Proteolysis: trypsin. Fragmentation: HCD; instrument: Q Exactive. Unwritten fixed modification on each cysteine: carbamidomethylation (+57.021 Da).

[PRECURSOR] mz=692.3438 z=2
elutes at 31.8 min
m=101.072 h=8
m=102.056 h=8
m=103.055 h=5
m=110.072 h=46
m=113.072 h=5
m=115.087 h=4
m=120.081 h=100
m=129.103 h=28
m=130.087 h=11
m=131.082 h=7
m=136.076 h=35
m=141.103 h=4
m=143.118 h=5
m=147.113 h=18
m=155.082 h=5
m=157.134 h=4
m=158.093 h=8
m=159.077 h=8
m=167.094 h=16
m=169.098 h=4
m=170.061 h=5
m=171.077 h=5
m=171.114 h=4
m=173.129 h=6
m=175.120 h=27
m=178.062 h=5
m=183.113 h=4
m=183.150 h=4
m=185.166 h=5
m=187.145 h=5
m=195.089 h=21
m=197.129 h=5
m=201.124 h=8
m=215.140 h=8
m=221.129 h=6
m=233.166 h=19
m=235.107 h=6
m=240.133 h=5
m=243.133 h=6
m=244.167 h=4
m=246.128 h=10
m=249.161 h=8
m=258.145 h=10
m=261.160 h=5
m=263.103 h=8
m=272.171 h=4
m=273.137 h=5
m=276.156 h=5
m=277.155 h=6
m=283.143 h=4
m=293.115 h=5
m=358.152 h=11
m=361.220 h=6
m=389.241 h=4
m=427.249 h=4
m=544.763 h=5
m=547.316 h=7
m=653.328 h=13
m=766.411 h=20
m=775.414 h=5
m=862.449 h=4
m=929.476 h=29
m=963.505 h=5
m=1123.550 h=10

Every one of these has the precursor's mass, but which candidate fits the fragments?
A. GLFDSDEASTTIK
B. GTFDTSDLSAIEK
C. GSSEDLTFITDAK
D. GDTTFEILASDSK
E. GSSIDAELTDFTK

B; GTFDTSDLSAIEK. Matches among the b and y ions: 2 for A, 8 for B, 2 for C, 2 for D and 1 for E.

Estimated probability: 0.99
Labelled peaks:
mz,ion
102.056,Imm-E
120.081,Imm-F
129.103,y1-H2O
130.087,y1-NH3
131.082,a2
147.113,y1
159.077,b2
258.145,y2-H2O
276.156,y2
389.241,y3
547.316,y5
775.414,y7
862.449,y8
963.505,y9
Looks chimeric with: FIGHYLYEVSR [z=2] - y1 175.120, b2 261.160, y3 361.220, y5 653.328, y6 766.411, y7 929.476, y9 1123.550